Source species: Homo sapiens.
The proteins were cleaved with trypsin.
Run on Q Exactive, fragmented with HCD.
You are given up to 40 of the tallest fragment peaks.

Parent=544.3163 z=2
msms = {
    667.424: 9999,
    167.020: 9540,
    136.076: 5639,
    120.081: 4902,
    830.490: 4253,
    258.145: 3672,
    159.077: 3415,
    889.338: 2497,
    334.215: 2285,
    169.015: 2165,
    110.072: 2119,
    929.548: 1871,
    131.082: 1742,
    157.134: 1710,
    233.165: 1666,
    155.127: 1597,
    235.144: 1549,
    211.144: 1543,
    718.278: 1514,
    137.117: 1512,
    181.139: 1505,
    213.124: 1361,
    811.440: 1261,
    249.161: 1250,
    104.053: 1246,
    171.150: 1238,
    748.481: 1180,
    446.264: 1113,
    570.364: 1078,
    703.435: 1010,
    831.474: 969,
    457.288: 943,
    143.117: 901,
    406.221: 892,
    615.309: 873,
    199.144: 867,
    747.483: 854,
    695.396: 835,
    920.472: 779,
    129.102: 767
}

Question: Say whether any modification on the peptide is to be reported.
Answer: Yes. To report: a heavy SILAC label on R9.

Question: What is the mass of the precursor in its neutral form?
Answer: The value is 1086.618 Da, the product of (m/z − 1.00728) and 2.

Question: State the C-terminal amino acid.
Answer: R, arginine.

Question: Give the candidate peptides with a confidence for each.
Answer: SAVYPLLYR[Label:13C(6)]
Conf.: 99%

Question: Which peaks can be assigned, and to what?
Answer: a2 = 131.082, imm(Y) = 136.076, b2 = 159.077, y1 = 181.139, internal-PL = 211.144, b3 = 258.145, y5²⁺ = 334.215, y3 = 457.288, y4 = 570.364, y5 = 667.424, y6 = 830.490, y7 = 929.548

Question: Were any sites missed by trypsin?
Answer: No missed cleavages.

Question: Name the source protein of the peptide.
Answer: Nuclear receptor corepressor 2 (NCOR2, Q9Y618), residues 2236 to 2244.